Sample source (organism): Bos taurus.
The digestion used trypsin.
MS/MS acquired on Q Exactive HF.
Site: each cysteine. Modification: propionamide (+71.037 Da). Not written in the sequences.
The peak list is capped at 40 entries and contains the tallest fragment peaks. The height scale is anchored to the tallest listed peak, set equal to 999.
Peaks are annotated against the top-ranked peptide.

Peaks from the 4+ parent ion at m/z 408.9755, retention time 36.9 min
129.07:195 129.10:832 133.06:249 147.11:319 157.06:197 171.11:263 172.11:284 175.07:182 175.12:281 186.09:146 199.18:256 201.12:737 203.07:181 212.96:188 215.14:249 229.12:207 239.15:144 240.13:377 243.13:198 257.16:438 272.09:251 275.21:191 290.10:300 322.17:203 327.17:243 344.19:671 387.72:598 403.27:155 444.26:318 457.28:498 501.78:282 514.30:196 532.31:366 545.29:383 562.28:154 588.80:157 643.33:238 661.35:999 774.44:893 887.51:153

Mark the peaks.
147.11  y1
275.21  y2
403.27  y3
532.31  y4
661.35  y5
774.44  y6
387.72  y6++
887.51  y7
444.26  y7++
501.78  y8++
545.29  y9++
588.80  y10++
257.16  b2
344.19  b3
457.28  b4
129.10  y1-H2O
514.30  y4-H2O
643.33  y5-H2O
322.17  y5-H2O++
239.15  b2-H2O
240.13  b2-NH3
327.17  b3-NH3
157.06  internal SS-H2O
175.07  internal SS
201.12  internal SL
203.07  internal SD
229.12  internal DI
243.13  internal IE
272.09  internal SSD-H2O
290.10  internal SSD

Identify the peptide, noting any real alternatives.
KQSLSSDIIEEQKK (very strong, 99%)

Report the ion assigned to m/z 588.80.
For m/z 588.80, the assignment is y10++: the last 10 residues (SSDIIEEQKK), charge 2+.